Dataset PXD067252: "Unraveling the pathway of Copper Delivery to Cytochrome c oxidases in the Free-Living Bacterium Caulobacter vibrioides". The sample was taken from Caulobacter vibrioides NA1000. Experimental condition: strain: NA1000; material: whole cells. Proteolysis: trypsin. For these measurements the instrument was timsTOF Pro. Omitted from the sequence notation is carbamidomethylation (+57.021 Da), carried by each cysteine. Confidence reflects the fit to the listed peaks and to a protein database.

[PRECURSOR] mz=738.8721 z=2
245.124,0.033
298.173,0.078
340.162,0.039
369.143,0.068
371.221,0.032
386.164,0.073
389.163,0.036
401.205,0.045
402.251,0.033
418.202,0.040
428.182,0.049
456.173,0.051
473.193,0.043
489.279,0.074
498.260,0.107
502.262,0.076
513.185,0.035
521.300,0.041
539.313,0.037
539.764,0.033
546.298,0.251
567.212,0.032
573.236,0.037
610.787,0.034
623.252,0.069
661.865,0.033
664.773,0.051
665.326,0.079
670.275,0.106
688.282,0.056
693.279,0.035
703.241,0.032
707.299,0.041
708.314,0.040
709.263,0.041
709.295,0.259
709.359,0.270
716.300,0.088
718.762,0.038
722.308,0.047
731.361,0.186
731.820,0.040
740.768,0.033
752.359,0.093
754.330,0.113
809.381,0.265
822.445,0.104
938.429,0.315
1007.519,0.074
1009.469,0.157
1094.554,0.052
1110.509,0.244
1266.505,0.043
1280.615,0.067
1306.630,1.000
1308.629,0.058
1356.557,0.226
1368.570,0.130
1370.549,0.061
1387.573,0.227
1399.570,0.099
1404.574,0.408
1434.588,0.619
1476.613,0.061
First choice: VAPVTAEGSYTPER
Assignment confidence: confident
PTMs: none
Calculated mass: 1475.7256 Da
Mass error: +2.7 ppm
Cleavages seen: 8 of 13
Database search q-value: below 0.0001
From protein: DUF3617 domain-containing protein (CCNA_00698, A0A0H3C5D3)
Location: 116-129
Species: Caulobacter vibrioides
Precursor neutral mass: 1475.730 Da
Fragment ions: y4 at 502.262, y5 at 665.326, y6 at 752.359, y7 at 809.381, y8 at 938.429, y9 at 1009.469, y10 at 1110.509, y12 at 1306.630, VTAE internal at 401.205, PVTAE internal at 498.260